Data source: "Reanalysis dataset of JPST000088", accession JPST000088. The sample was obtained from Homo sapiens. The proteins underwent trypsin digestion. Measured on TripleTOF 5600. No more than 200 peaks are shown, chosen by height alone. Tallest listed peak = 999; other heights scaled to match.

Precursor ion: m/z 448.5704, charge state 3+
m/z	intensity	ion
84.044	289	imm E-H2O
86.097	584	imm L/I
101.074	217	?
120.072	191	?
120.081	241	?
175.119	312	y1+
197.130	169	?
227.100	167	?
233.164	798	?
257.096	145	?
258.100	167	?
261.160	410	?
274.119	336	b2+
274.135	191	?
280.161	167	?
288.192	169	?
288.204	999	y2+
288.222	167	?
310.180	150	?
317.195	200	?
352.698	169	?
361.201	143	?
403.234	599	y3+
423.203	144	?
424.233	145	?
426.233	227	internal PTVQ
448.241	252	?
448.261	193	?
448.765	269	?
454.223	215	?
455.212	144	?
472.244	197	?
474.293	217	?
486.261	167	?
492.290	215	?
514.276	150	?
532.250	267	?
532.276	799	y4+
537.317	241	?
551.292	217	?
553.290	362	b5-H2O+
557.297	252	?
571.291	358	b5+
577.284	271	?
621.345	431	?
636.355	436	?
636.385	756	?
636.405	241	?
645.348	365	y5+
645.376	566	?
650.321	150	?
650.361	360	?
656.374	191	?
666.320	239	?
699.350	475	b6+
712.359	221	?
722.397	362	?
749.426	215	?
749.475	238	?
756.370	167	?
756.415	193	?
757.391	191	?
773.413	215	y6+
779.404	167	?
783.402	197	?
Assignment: LC(+57.02)PTVQLEDIR - 99%
Modifications: carbamidomethylation on C2
Elemental formula: C57H98N16O19S
Monoisotopic mass: 1342.6915 Da
Mass error: -1.6 ppm
Matched intensity: 32%
Backbone bonds with an ion: 7 of 10
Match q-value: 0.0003
Protein: Transient receptor potential cation channel subfamily V member 2 (TRPV2, Q9Y5S1)
Protein's organism: Homo sapiens
Residues whose order the peaks leave open: L1-C2, P3-V5